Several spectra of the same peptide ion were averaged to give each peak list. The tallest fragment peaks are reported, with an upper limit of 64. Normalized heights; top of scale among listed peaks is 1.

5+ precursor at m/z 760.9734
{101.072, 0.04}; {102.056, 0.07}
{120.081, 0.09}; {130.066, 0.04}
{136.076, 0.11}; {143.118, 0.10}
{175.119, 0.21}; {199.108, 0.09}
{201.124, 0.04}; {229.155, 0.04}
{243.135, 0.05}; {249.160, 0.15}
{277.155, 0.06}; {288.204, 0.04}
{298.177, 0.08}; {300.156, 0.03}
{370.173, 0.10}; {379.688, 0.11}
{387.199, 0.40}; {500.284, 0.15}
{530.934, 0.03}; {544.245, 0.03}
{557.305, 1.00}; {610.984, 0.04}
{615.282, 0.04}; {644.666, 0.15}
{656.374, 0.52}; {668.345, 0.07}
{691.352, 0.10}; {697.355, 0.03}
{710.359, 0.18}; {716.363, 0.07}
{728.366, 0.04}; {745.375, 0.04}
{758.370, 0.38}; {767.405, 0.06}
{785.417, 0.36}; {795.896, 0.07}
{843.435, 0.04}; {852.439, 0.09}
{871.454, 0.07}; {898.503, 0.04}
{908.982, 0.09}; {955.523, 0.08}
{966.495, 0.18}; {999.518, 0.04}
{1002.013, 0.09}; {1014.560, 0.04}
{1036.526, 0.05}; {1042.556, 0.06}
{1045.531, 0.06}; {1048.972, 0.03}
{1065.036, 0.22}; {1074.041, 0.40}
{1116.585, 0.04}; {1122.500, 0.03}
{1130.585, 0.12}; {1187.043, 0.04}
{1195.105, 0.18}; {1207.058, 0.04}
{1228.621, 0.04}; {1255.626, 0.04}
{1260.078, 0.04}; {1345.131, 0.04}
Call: LYSADWDRPWGDEKPHSTMVFIGIQLPEDEIR
P(correct): 90%
Theoretical neutral mass: 3799.8304 Da
Intensity explained: 20%
Cleavages seen: 8 of 31
Fragment ions:
101.072 Q immonium
102.056 E immonium
120.081 F immonium
136.076 Y immonium
175.119 y1
249.160 a2
277.155 b2
288.204 y2
379.688 y6^2
544.245 b9-NH3^2
758.370 y6
871.454 y7
999.518 y8
1260.078 b21^2
1345.131 b23^2

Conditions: Sample species: Escherichia coli. Fragmented by HCD.